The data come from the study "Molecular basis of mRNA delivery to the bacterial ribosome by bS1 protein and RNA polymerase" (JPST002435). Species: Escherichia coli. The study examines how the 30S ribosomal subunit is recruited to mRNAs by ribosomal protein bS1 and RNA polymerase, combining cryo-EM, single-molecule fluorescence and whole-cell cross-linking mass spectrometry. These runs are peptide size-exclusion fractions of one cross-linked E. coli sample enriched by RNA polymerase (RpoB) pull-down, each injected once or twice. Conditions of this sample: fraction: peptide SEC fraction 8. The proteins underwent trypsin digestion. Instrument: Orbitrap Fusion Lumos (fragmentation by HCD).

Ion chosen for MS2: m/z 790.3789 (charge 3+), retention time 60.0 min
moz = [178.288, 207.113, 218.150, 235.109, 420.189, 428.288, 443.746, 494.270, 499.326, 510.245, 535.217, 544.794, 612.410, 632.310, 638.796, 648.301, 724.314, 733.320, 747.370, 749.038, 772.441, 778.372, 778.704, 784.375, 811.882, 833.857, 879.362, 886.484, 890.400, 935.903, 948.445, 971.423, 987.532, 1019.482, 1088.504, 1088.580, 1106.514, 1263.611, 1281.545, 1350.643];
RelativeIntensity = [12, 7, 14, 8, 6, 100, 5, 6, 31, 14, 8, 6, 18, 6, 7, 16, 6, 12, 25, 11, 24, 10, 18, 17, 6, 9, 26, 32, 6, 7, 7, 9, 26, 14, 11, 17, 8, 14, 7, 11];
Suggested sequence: GGEHADNNVDIQEFMIQPVGAK (prob. 30%) / another sequence or form (prob. 70%)
Observed mass: 2368.115 Da
Marked peaks:
218.150  y2+
784.375  precursor-H2O+++